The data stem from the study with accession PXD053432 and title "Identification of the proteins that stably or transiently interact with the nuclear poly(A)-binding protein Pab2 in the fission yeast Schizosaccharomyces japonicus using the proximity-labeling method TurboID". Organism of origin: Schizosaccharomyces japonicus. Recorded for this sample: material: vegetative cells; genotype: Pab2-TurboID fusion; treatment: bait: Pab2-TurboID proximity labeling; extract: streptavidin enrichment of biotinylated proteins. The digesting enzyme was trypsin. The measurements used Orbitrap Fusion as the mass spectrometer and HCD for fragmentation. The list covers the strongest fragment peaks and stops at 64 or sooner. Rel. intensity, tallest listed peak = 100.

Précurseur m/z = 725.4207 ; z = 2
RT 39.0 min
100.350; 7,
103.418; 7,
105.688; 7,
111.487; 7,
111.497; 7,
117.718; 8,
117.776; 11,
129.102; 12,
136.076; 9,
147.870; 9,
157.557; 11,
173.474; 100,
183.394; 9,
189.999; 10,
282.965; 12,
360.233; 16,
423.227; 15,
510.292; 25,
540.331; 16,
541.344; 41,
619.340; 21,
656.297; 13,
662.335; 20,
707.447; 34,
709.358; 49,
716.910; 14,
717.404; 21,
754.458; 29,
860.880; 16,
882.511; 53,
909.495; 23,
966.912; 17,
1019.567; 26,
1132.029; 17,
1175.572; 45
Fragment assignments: [(360.233, "b3"), (510.292, "y9++"), (541.344, "y5"), (619.340, "y11++"), (716.910, "parent-NH3++"), (754.458, "y7"), (882.511, "y8"), (909.495, "b8"), (1019.567, "y9")]
Proposed sequence: VLFAHQNVPGVLR - secure, 99%
Chemical formula: C67H108N20O16 | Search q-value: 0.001 | Source protein: phosphoglycerate dehydrogenase (ser3, B6K248) | Residues: 397-409 | Organism: Schizosaccharomyces japonicus | Observed mass: 1448.827 Da | Order not shown by the fragments: V1-L2, N7-V8, P9-R13